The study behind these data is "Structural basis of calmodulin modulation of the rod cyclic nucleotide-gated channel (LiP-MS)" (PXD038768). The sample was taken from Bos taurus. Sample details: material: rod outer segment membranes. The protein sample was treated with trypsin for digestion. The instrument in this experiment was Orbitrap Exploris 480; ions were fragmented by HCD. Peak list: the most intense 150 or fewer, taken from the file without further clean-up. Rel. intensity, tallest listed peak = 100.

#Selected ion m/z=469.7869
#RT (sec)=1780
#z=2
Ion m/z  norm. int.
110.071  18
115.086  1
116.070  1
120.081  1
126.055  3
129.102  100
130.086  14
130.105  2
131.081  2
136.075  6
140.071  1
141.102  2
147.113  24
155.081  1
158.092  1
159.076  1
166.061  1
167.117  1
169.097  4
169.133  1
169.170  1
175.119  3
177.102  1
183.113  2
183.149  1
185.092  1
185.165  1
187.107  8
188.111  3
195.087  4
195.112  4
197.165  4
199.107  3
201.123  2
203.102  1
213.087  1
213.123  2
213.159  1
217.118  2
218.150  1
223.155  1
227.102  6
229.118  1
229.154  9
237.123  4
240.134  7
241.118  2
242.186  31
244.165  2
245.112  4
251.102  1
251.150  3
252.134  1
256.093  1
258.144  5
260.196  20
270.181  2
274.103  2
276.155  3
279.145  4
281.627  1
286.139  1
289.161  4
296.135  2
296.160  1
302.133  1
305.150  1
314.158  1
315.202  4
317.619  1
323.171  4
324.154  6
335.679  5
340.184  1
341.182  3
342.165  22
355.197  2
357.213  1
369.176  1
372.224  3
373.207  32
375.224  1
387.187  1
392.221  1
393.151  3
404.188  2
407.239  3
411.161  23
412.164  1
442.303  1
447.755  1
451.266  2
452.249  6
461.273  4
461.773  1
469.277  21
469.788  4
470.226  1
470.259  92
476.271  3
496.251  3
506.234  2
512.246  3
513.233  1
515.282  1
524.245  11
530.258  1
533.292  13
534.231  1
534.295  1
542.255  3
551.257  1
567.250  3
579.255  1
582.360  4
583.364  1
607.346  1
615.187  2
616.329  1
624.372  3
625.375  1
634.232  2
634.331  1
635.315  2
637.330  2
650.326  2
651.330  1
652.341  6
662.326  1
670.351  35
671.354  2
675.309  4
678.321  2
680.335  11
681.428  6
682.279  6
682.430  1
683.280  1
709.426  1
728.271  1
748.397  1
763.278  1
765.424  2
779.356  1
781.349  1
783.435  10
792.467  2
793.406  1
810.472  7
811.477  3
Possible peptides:
1. KEVLPGPAK (confidence 99%)
Modified residues: none; Calculated mass: 937.5597 Da; Error: -0.4 ppm; Explained intensity: 27%; Bond coverage: 7 of 8; Source protein: Rod cGMP-specific 3',5'-cyclic phosphodiesterase subunit beta (PDE6B, P23439); Observed mass: 937.559 Da; Order not shown by the fragments: L4-P5
Peak labels: 129.102 y1-18, 130.086 y1-17, 130.105 y1-18 M+1, 147.113 y1, 201.123 y2-17, 218.150 y2, 240.134 b2-18, 241.118 b2-17, 258.144 b2, 315.202 y3, 340.184 b3-17, 355.197 y4-17, 357.213 b3, 372.224 y4, 452.249 y5-17, 461.273 precursor-17(2+), 461.773 precursor-17(2+) M+1, 469.788 precursor(2+), 582.360 y6, 583.364 y6 M+1, 607.346 b6-17, 624.372 b6, 625.375 b6 M+1, 681.428 y7, 682.430 y7 M+1, 792.467 b8, 810.472 y8, 811.477 y8 M+1